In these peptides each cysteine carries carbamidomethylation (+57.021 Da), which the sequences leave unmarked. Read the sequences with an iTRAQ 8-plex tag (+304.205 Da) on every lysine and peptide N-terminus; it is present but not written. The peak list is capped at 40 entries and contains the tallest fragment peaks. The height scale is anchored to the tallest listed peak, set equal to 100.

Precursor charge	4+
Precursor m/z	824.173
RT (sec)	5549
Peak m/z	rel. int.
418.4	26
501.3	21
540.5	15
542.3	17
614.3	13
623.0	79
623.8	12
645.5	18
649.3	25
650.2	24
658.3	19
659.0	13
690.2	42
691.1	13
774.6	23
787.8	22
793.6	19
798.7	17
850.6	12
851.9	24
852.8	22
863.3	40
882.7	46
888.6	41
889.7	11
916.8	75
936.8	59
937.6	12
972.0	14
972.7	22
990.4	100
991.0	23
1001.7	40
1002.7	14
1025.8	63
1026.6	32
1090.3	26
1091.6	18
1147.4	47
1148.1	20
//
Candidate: IGGLENLNEAFEEDIIQSVLRP[+15.9949]SNCR
Confidence in the match: 0.35
Observed mass: 3292.663 Da
Assigned peaks: [(418.4, "b1"), (623.0, "b9^2"), (645.5, "b4"), (649.3, "y5"), (774.6, "b5"), (787.8, "y13^2"), (851.9, "y14^2 or b13-18^2"), (888.6, "b6"), (889.7, "b6+i"), (916.8, "y15^2"), (990.4, "y16^2"), (1001.7, "b7"), (1002.7, "b7+i"), (1025.8, "y17^2"), (1090.3, "y18^2"), (1147.4, "y19^2")]

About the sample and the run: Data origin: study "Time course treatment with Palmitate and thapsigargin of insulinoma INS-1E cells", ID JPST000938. This one is from Rattus rattus. Sample conditions: material: INS-1E insulinoma cells; strain: INS-1E. The proteins underwent trypsin digestion. Run on LTQ Orbitrap Velos, fragmented with CID. Fragment tolerance: 0.5 m/z.